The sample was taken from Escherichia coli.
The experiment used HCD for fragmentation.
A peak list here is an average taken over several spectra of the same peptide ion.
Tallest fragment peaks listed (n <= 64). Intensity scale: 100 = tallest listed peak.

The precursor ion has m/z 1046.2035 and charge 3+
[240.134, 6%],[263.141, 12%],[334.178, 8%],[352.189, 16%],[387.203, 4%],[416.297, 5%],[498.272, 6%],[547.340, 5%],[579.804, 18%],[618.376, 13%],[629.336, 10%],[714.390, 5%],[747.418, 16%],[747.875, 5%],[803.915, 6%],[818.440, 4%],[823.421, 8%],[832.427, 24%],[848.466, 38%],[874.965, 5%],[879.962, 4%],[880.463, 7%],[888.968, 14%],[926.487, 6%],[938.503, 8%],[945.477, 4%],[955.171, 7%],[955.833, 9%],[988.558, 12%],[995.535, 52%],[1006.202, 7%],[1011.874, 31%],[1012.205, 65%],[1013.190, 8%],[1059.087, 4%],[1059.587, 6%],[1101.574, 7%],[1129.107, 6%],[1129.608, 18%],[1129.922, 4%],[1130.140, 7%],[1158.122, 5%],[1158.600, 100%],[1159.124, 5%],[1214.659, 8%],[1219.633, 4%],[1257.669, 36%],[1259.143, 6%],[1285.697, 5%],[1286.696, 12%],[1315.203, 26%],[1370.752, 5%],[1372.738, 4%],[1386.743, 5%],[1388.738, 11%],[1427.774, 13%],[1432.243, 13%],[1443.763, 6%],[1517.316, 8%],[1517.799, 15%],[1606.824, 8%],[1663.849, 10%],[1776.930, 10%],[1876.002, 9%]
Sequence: GLSFGGSLIC[Carbamidomethyl]PEATRYGLVYFTEAMLKR, probability 90%
Bonds covered: 10 of 27
Fragment assignments: 240.134 = b3-H2O, 263.141 = int(VY), 334.178 = int(YGL), 387.203 = b4-H2O, 416.297 = y3, 498.272 = y8 2+, 547.340 = y4, 579.804 = y9 2+, 618.376 = y5, 629.336 = y10 2+, 714.390 = y12 2+, 747.418 = y6, 848.466 = y7, 995.535 = y8, 1158.600 = y9, 1257.669 = y10, 1370.752 = y11, 1427.774 = y12